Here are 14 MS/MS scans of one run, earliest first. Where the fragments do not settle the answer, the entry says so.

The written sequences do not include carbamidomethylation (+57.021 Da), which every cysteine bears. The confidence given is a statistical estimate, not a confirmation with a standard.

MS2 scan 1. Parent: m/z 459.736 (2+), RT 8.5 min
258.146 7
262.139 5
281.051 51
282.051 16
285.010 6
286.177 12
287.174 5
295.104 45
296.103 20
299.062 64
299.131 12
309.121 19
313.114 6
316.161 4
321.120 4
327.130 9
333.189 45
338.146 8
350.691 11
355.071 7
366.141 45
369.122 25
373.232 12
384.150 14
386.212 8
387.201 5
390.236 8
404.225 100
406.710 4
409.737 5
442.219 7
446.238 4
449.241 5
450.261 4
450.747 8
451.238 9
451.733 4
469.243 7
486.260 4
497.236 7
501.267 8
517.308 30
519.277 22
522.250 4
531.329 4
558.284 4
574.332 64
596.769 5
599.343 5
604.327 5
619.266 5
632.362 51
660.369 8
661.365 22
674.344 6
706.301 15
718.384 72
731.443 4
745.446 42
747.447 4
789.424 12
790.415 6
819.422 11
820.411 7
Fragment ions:
333.189 → y3
404.225 → y4
517.308 → y5
574.332 → y6
661.365 → y7
718.384 → y8
789.424 → y9
316.161 → y3-NH3
386.212 → y4-H2O
387.201 → y4-NH3
350.691 → y8-H2O^2+
327.130 → b4-H2O
384.150 → b5-H2O
497.236 → b6-H2O
258.146 → int. SGL
Hits:
  EAGSGLATGR (prob. 99%)
Further peaks fit a co-eluting peptide: TAIIEKDK (2+, m/z 459.27): y2 262.139, b3 286.177, y3 390.236, y4 519.277, y5 632.362, y6 745.446

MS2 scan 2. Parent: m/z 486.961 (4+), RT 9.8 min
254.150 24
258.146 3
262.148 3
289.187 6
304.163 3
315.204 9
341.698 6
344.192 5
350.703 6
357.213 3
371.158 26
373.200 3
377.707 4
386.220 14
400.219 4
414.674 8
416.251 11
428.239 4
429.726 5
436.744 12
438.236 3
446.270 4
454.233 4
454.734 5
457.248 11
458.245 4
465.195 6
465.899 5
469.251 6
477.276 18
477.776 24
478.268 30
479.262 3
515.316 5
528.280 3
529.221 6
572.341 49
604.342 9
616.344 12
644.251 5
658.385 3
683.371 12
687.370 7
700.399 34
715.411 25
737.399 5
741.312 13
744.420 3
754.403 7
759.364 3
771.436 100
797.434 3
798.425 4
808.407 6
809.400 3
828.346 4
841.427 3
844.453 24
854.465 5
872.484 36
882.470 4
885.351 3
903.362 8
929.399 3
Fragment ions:
529.221 → y4
644.251 → y5
741.312 → y6
371.158 → y6^2+
828.346 → y7
414.674 → y7^2+
929.399 → y8
465.195 → y8^2+
903.362 → b9
885.351 → b9-H2O
Hits:
  TGYHSQDGGITSPDGHCR (prob. 90%)
Further peaks fit a co-eluting peptide: VTAQGVTAPK (2+, m/z 486.28): y3 315.204, b4 400.219, y4 416.251, y5 515.316, y6 572.341, y7 700.399, y8 771.436, y9 872.484

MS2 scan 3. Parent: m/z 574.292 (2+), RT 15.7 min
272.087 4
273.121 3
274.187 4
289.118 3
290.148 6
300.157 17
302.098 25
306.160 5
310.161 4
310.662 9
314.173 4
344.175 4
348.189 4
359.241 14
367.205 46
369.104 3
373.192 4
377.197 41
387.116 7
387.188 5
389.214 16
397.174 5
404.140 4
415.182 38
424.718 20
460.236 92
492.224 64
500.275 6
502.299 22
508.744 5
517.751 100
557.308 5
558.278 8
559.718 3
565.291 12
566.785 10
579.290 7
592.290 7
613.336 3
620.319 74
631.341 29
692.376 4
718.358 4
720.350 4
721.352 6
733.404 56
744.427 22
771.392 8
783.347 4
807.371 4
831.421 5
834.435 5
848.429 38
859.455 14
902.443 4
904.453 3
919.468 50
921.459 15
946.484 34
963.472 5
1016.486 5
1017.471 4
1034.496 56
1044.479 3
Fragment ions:
306.160 → y2
377.197 → y3
492.224 → y4
620.319 → y5
310.662 → y5^2+
733.404 → y6
367.205 → y6^2+
848.429 → y7
424.718 → y7^2+
919.468 → y8
460.236 → y8^2+
1034.496 → y9
517.751 → y9^2+
300.157 → b3
415.182 → b4
771.392 → b7
902.443 → y8-NH3
1016.486 → y9-H2O
1017.471 → y9-NH3
508.744 → y9-H2O^2+
397.174 → b4-H2O
387.188 → a4
565.291 → precursor-H2O^2+
302.098 → int. DAD
Hits:
  IDADLKDAMR (prob. 99%)

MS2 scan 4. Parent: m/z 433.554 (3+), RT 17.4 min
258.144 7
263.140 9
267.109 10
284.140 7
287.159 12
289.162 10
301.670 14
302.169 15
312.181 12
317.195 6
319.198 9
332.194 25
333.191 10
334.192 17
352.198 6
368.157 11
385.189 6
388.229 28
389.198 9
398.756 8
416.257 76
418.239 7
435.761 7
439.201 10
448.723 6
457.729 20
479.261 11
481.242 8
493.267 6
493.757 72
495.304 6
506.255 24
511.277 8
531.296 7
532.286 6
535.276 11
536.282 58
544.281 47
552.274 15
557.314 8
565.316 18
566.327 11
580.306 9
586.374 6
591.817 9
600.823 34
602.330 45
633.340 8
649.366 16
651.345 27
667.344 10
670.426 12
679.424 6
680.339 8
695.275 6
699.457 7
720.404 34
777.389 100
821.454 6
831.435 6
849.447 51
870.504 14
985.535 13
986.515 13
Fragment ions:
317.195 → y3
418.239 → y4
565.316 → y5
680.339 → y6
777.389 → y7
389.198 → y7^2+
457.729 → y8^2+
506.255 → y9^2+
448.723 → y8-H2O^2+
Hits:
  SSIPHPDFTAAR (prob. 99%)
Further peaks fit a co-eluting peptide: VLTHEALGFGQK (3+, m/z 433.91): y3 332.194, y4 479.261, y5 536.282, b5 580.306, y6 649.366, b6 651.345, y7 720.404, b8 821.454, y8 849.447

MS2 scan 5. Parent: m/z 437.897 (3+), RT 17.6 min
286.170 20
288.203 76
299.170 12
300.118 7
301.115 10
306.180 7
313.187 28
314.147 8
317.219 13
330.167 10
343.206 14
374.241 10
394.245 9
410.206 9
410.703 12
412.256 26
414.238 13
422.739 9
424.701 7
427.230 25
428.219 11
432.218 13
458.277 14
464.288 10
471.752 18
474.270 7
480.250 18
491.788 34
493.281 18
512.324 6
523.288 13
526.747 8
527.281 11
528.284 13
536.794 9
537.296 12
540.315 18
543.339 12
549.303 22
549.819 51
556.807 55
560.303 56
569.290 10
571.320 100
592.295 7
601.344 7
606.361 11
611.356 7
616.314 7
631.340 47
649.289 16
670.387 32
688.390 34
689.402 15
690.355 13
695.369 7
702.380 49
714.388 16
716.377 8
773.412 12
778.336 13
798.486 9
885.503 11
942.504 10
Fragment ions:
317.219 → y3
464.288 → y4
601.344 → y5
716.377 → y6
422.739 → y7^2+
480.250 → y8^2+
536.794 → y9^2+
424.701 → b7^2+
526.747 → b9^2+
528.284 → y9-NH3^2+
432.218 → precursor-NH3^3+
Hits:
  (pyro)-QQLDKDHFGIK (prob. 90%)
Further peaks fit a co-eluting peptide: LNAQLAAAGENIK (3+, m/z 438.25): b3 299.170, y3 374.241, b4 427.230, b5 540.315, y5 560.303, b6 611.356, y6 631.340, y7 702.380, y8 773.412

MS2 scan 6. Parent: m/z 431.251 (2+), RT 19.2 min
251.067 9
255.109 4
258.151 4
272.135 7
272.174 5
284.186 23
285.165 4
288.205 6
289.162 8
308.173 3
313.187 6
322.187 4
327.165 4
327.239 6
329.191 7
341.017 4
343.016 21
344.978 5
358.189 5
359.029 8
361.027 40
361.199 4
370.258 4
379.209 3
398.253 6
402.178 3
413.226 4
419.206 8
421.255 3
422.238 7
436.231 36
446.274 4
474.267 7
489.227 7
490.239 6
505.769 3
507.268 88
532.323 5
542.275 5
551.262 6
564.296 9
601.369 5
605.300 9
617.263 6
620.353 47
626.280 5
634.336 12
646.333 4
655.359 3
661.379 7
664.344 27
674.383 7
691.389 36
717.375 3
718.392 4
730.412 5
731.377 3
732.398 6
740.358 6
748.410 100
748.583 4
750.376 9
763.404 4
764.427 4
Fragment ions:
289.162 → y2
436.231 → y3
507.268 → y4
620.353 → y5
691.389 → y6
748.410 → y7
272.135 → y2-NH3
419.206 → y3-NH3
490.239 → y4-NH3
731.377 → y7-NH3
313.187 → int. GALA
Hits:
  LGALAFNR (prob. 99%)

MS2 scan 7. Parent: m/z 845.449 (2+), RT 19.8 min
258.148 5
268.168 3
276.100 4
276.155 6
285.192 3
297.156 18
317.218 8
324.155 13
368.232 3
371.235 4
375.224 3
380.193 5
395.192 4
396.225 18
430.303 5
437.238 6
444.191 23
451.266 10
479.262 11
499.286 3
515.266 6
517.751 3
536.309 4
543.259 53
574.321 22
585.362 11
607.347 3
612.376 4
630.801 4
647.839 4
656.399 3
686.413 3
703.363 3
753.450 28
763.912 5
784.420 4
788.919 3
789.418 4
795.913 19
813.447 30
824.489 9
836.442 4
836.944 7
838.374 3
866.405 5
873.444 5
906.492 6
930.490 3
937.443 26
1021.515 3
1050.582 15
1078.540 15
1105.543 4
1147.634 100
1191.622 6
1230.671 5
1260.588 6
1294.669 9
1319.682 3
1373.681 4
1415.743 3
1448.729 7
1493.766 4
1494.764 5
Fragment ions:
317.218 → y3
430.303 → y4
656.399 → y6
753.450 → y7
824.489 → y8
1050.582 → y10
1147.634 → y11
574.321 → y11^2+
1294.669 → y12
647.839 → y12^2+
1493.766 → y14
795.913 → y15^2+
268.168 → b3
396.225 → b4
543.259 → b5
866.405 → b8
937.443 → b9
1260.588 → b12
1373.681 → b13
1230.671 → y12-CH4SO
763.912 → y15-CH4SO^2+
479.262 → b5-CH4SO
873.444 → b9-CH4SO
368.232 → a4
515.266 → a5
813.447 → precursor-CH4SO^2+
836.442 → precursor-H2O^2+
276.100 → int. QM(ox)
297.156 → int. PAQ
324.155 → int. PPE
395.192 → int. PPEA
437.238 → int. PPEL
444.191 → int. PAQM(ox)
536.309 → int. PPELV
607.347 → int. PPELVA
836.944 → precursor-H2O^2+ isotope
1494.764 → y14 isotope
Hits:
  VPAQM(ox)PPEAPPELVAK (prob. 99%)

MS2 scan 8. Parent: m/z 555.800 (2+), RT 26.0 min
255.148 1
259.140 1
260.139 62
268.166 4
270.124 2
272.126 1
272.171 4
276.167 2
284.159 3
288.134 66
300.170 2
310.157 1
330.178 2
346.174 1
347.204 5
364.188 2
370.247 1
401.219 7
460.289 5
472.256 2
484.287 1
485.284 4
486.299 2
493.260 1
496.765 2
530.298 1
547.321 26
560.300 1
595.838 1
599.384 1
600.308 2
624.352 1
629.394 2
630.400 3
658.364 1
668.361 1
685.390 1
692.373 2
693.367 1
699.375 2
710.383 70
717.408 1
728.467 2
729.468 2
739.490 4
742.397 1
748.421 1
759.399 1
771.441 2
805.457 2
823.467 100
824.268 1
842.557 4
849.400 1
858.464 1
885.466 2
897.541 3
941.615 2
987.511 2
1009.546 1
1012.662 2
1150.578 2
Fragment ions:
276.167 → y2
347.204 → y3
460.289 → y4
547.321 → y5
710.383 → y6
823.467 → y7
1009.546 → y8
288.134 → b2
401.219 → b3
259.140 → y2-NH3
330.178 → y3-NH3
530.298 → y5-NH3
692.373 → y6-H2O
805.457 → y7-H2O
496.765 → y8-NH3^2+
270.124 → b2-H2O
260.139 → a2
300.170 → int. WL
346.174 → int. LYS-H2O
364.188 → int. LYS
Hits:
  TWLYSIATR (prob. 99%)
Further peaks fit a co-eluting peptide: IDGVMYEVMRPPMK (3+, m/z 555.94): y4 472.256, y6 759.399, y7 858.464, y8 987.511, y9 1150.578

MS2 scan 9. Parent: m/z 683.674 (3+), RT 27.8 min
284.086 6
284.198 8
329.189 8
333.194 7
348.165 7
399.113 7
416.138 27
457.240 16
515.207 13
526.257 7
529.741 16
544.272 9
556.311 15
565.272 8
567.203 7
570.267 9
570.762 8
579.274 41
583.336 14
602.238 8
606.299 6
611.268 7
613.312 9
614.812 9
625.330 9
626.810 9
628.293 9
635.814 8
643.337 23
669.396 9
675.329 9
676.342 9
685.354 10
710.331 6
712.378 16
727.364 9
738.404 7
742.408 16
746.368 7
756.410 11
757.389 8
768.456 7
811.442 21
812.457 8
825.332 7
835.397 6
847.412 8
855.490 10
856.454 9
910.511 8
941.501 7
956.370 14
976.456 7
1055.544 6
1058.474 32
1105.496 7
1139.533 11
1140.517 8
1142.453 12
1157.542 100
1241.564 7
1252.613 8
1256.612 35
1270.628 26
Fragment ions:
675.329 → y5
746.368 → y6
847.412 → y7
976.456 → y8
1105.496 → y9
284.198 → b3
1055.544 → b10-H2O
Hits:
  ALVAPDYTLEETAELEER (prob. 90%)

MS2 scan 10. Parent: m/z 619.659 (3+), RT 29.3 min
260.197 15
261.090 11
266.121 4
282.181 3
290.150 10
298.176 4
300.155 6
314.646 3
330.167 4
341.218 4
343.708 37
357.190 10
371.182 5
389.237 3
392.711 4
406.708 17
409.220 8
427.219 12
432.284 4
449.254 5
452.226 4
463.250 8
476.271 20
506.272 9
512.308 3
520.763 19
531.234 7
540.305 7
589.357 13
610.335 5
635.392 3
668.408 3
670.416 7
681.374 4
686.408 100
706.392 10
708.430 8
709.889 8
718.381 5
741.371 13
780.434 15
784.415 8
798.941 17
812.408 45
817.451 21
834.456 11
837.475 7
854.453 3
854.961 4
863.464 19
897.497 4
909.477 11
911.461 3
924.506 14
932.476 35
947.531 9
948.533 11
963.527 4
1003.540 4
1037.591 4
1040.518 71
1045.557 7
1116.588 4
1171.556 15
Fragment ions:
260.197 → y2
389.237 → y3
476.271 → y4
589.357 → y5
686.408 → y6
343.708 → y6^2+
817.451 → y7
932.476 → y8
1045.557 → y9
1116.588 → y10
798.941 → y14^2+
863.464 → y15^2+
261.090 → b2
531.234 → b4
266.121 → b4^2+
314.646 → b5^2+
741.371 → b6
812.408 → b7
406.708 → b7^2+
463.250 → b8^2+
1040.518 → b9
520.763 → b9^2+
1171.556 → b10
854.453 → y15-H2O^2+
784.415 → a7
282.181 → int. PLA
298.176 → int. PLS
300.155 → int. ALD
330.167 → int. LSE
427.219 → int. PLSE
540.305 → int. PLSEL
854.961 → y15-H2O^2+ isotope
Hits:
  MENRPLALDMPLSELK (prob. 99%)

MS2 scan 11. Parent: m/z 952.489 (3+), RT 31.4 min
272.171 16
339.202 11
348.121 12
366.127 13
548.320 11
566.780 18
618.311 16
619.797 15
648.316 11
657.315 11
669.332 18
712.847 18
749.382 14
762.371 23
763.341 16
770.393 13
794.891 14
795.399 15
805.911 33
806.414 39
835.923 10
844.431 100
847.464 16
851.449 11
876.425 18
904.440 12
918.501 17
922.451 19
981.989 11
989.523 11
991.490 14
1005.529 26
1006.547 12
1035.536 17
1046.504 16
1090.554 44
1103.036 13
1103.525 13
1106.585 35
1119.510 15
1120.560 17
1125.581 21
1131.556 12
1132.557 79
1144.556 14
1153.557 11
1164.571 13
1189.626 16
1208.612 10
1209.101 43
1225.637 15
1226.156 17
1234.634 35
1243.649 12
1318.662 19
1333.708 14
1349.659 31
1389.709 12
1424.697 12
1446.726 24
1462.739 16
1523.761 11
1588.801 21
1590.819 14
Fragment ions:
762.371 → y8
1132.557 → y12
566.780 → y12^2+
1119.510 → b10
657.315 → b12^2+
770.393 → b14^2+
805.911 → b15^2+
806.414 → b15^2+ isotope
Hits:
  GGDQYVRDDLPPLIAIPTTAGTGSEVGR (prob. 60%)
Further peaks fit a co-eluting peptide: VSPEDVQHVVYGNVVQTSADAIYLPR (3+, m/z 952.82): y2 272.171, y4 548.320, y7 847.464, y8 918.501, y9 1005.529, b10 1090.554, y10 1106.585, y11 1234.634, y12 1333.708

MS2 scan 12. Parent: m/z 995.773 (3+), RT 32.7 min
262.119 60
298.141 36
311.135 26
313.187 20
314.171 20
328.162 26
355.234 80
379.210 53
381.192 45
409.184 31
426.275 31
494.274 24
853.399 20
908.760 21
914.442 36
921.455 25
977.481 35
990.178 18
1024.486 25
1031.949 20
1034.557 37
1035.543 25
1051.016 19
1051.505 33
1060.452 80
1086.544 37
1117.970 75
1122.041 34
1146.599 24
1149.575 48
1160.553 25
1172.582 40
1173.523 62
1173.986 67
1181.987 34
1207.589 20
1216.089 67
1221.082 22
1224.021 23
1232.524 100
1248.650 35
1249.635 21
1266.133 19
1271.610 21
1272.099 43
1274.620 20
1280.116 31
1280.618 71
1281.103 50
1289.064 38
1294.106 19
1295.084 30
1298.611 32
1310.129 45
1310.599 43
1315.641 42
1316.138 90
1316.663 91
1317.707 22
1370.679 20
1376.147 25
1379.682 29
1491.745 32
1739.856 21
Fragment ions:
379.210 → y3
1024.486 → y9
1298.611 → y11
1060.452 → y19^2+
1117.970 → y20^2+
1181.987 → y21^2+
1232.524 → y22^2+
1289.064 → y23^2+
262.119 → b3
409.184 → b4
1031.949 → b19^2+
1280.618 → y11-H2O
1224.021 → y22-NH3^2+
381.192 → a4
Hits:
  GFGFITQDGGGEDVFCHHTAINMDGFR (prob. 45%)
  GFGFLTQDGGGEDVFCHHTAINMDGFR (prob. 45%)
Further peaks fit a co-eluting peptide: LIQAQSTAAM(ox)LTTFNEVDMGEVMALRK (3+, m/z 995.50): b3 355.234, y10 1149.575, y11 1248.650, y15 1739.856

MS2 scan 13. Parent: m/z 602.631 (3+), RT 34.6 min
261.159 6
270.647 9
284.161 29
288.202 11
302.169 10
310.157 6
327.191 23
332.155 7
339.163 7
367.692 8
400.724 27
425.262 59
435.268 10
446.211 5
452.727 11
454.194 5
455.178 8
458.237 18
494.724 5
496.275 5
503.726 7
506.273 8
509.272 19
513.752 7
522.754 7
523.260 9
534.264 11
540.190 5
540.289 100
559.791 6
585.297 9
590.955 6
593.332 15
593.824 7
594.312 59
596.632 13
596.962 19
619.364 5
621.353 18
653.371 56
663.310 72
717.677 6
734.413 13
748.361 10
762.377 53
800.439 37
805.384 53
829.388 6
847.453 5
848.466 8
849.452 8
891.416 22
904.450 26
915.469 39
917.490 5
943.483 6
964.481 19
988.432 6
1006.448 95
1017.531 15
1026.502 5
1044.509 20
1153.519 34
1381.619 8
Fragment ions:
288.202 → y2
425.262 → y3
540.289 → y4
270.647 → y4^2+
653.371 → y5
327.191 → y5^2+
800.439 → y6
400.724 → y6^2+
915.469 → y7
458.237 → y7^2+
1044.509 → y8
522.754 → y8^2+
534.264 → b4
663.310 → b5
332.155 → b5^2+
762.377 → b6
891.416 → b7
446.211 → b7^2+
1006.448 → b8
503.726 → b8^2+
1153.519 → b9
1381.619 → b11
523.260 → y4-NH3
1026.502 → y8-H2O
513.752 → y8-H2O^2+
988.432 → b8-H2O
494.724 → b8-H2O^2+
506.273 → a4
596.632 → precursor-H2O^3+
596.962 → precursor-NH3^3+
261.159 → int. FI
Hits:
  FRTEEVEDFIDHLR (prob. 99%)
Further peaks fit a co-eluting peptide: STLVGHDTFTK (2+, m/z 603.31): b3 302.169, y4 496.275, y6 748.361, y7 805.384, y8 904.450, y9 1017.531

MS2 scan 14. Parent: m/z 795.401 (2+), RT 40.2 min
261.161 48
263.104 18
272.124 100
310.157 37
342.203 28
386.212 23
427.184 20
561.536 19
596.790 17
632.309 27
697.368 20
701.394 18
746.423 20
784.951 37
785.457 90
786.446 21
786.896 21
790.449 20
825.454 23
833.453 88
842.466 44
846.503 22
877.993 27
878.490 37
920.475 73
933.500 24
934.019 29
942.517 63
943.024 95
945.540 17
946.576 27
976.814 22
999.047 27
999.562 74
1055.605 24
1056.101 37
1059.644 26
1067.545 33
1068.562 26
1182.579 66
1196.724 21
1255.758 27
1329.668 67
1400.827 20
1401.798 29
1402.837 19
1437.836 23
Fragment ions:
833.453 → y7
920.475 → y8
1067.545 → y9
1182.579 → y10
1329.668 → y11
261.161 → b2
786.896 → precursor-NH3^2+
Hits:
  FLFDFSPESVVFR (prob. 90%)

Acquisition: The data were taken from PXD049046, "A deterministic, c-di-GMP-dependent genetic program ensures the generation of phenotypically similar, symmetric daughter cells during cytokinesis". The sample was prepared from Myxococcus xanthus. The study asks how the diguanylate cyclase DmxA is recruited to the cell division site in Myxococcus xanthus and how its cytokinesis-timed c-di-GMP burst yields phenotypically similar daughter cells. Proximity labelling with miniTurbo-tagged baits (DmxA, FtsK) versus an sfGFP-miniTurbo control was used in cephalexin-treated cells to find divisome partners. The sample: material: cells; treatment: biotin 100 µM and cephalexin 35 µg/ml; time: 4 h; medium: 1% CTT liquid medium; extract: streptavidin enrichment of biotinylated proteins, on-bead tryptic digest. The peptides result from digestion with trypsin. Spectra were recorded on Orbitrap Exploris 480 using HCD fragmentation.